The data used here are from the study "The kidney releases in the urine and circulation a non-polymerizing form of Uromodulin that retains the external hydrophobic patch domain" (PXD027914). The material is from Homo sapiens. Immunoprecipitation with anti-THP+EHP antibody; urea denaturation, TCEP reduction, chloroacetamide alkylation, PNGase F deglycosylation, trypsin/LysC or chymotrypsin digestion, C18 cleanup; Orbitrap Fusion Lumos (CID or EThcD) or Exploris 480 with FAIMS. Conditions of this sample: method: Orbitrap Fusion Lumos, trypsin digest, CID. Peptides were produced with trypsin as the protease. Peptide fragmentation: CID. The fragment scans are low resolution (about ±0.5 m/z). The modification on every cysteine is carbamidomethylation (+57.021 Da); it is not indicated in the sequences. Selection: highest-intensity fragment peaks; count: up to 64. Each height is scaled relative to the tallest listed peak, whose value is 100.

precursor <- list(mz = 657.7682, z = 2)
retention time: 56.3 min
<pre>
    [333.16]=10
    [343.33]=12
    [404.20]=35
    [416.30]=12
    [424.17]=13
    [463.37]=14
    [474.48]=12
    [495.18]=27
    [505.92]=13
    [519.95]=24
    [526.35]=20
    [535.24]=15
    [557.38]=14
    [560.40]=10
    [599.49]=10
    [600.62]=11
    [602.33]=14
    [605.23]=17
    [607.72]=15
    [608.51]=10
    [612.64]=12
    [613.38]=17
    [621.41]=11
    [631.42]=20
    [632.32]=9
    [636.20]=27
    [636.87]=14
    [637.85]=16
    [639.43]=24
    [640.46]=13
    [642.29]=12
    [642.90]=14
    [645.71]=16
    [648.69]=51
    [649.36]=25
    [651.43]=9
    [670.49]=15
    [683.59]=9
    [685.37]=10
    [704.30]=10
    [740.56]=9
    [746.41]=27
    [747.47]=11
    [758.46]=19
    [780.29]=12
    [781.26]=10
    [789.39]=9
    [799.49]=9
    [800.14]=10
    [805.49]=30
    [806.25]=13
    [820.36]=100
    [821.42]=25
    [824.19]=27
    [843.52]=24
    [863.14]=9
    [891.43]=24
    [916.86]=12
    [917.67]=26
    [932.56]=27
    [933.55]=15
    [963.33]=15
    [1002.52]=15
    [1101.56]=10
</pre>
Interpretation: [+43.0058]-GYCAPGMECVK (0.90)
Precursor error: +1.2 ppm
Order not fixed by the main ion series: P5-M7, E8-K11
Fragment ions: y4 = 535.24 | y7 = 820.36 | y8 = 891.43 | y9++ = 526.35 | y10++ = 607.72 | b3 = 424.17 | b4 = 495.18 | b7 = 780.29 | precursor-H2O++ = 648.69 | y7 M+1 = 821.42